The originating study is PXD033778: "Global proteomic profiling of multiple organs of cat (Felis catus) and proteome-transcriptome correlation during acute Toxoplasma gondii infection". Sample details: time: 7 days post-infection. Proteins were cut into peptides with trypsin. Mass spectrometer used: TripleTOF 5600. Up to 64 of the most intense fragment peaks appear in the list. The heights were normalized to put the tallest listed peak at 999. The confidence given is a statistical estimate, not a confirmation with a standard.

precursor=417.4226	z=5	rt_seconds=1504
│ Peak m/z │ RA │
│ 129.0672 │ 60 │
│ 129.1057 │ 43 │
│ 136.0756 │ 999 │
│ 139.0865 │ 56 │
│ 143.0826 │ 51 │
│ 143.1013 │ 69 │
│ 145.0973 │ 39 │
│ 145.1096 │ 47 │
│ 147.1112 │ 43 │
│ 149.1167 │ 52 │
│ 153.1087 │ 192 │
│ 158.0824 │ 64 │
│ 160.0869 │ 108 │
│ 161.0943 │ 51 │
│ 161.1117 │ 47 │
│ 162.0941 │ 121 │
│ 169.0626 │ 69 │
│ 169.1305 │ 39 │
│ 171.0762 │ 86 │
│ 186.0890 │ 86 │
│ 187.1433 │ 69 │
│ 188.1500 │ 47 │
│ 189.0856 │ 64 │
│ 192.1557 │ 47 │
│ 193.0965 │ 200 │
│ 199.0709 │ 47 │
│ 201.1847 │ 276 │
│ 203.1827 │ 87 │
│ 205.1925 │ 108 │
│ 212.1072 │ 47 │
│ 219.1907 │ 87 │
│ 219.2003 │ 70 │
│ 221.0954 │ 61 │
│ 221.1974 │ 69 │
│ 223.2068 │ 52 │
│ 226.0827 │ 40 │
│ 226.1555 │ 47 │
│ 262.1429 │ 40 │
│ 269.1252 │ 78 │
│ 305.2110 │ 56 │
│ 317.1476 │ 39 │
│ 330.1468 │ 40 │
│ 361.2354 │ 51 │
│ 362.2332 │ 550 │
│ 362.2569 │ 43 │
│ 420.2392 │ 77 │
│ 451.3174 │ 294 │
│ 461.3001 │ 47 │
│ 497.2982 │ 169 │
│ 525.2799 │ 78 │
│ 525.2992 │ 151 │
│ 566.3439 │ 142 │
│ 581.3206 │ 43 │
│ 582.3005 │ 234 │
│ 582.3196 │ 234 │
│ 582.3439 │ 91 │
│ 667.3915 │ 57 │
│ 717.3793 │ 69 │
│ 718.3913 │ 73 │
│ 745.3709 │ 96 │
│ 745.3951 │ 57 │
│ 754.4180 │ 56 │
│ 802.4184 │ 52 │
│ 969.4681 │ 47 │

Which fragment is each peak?
451.3174 -> y1, 566.3439 -> y2, 667.3915 -> y3, 754.4180 -> y4, 362.2332 -> b1, 525.2992 -> b2, 582.3196 -> b3, 745.3709 -> b4, 802.4184 -> b5, 969.4681 -> b7-H2O, 497.2982 -> a2, 129.0672 -> int(GA), 171.0762 -> int(ST-H2O), 186.0890 -> int(GQ), 189.0856 -> int(ST), 136.0756 -> imm. Y, 305.2110 -> tag ion

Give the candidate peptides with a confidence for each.
[iTRAQ8plex]-GYGYGQGAGTLSTDK[iTRAQ8plex] 0.99

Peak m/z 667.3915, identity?
Ion: y3. m/z: 667.3915. Corresponds to the last 3 residues (TDK), charge 1+.

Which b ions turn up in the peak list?
b1, b2, b3, b4 and b5.

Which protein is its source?
Cysteine and glycine-rich protein 1 (CSRP1, A0ABI7W8H2), residues 124 to 138.

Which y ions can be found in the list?
y1, y2, y3 and y4.